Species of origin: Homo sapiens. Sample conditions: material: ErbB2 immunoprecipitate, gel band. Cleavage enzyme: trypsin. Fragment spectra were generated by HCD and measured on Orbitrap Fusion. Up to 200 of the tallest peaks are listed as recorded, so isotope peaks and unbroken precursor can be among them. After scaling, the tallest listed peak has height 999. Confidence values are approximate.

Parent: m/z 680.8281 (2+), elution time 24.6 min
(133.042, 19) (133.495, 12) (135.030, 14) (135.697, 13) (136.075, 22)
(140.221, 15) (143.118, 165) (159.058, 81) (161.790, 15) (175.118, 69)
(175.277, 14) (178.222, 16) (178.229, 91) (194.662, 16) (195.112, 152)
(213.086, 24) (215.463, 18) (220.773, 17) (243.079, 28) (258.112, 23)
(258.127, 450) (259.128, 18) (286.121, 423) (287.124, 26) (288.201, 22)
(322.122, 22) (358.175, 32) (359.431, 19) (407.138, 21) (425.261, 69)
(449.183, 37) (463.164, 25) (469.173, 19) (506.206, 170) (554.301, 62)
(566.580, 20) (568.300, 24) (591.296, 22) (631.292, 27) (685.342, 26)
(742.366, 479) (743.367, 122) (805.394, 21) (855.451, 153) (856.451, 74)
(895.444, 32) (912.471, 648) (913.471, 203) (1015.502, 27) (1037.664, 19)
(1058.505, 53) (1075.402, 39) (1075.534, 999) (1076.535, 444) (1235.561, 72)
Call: [Delta:H(2)C(2)]-VC[Carbamidomethyl]YGLGMEHLR (confidence 85%); alternatively something unlisted (confidence 15%)
Precursor mass error: -0.8 ppm
Protein match: Receptor tyrosine-protein kinase erbB-2 (ERBB2, P04626)
Species: Homo sapiens
Measured neutral mass: 1359.642 Da
Residues the ladder does not order: none
Peak labels: 133.042 immonium C(cam), 136.075 immonium Y, 175.118 y(1), 258.127 a(2), 259.128 a(2) 13C, 286.121 b(2), 287.124 b(2) 13C, 288.201 y(2), 425.261 y(3), 449.183 b(3), 506.206 b(4), 554.301 y(4), 685.342 y(5), 742.366 y(6), 743.367 y(6) 13C, 855.451 y(7), 856.451 y(7) 13C, 895.444 y(8)-NH3, 912.471 y(8), 913.471 y(8) 13C, 1058.505 y(9)-NH3, 1075.534 y(9), 1076.535 y(9) 13C, 1235.561 y(10)